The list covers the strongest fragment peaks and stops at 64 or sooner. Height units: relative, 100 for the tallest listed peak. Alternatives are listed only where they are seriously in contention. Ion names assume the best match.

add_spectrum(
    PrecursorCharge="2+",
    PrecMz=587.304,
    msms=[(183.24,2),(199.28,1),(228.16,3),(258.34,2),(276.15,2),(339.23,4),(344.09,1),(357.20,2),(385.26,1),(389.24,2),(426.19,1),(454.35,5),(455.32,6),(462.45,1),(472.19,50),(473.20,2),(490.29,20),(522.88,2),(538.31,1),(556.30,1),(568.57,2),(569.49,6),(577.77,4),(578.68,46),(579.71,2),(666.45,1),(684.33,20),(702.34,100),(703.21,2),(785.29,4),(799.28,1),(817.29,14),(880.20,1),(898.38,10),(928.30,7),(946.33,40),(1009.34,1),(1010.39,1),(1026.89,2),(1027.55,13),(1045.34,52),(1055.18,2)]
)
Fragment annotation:
mz,ion
276.15,y_2+ +EK
389.24,y_3+ +L
490.29,y_4+ +T
702.34,y_6+ +PD
817.29,y_7+ +D
946.33,y_8+ +E
1045.34,y_9+ +V
228.16,b_2+ +KV
357.20,b_3+ +E
472.19,b_4+ +D
684.33,b_6+ +PD
785.29,b_7+ +T
898.38,b_8+ +L
1027.55,b_9+ +E
928.30,y_8-H2O+
339.23,b_3-H2O+
454.35,b_4-H2O+
455.32,b_4-NH3+
578.68,prec-H2O++
703.21,y_6+ iso1
Candidates, best first:
  KVEDPDTLEK, 99%
Matched intensity: 91%; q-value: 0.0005; Source protein: ACT domain-containing protein ACR (Os12g0152700, B9GBX3); Measured neutral mass: 1172.593 Da

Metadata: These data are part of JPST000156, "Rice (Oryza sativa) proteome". Species of origin: Oryza sativa. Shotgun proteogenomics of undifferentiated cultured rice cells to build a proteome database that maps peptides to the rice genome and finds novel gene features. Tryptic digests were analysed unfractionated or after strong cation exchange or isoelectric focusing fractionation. Experimental condition: material: undifferentiated cultured cells; extract: tryptic digest; fraction: SCX fraction 2. Digest: trypsin. The spectra were recorded on LTQ Orbitrap. Fragment masses are of low resolution, good to about 0.5 m/z.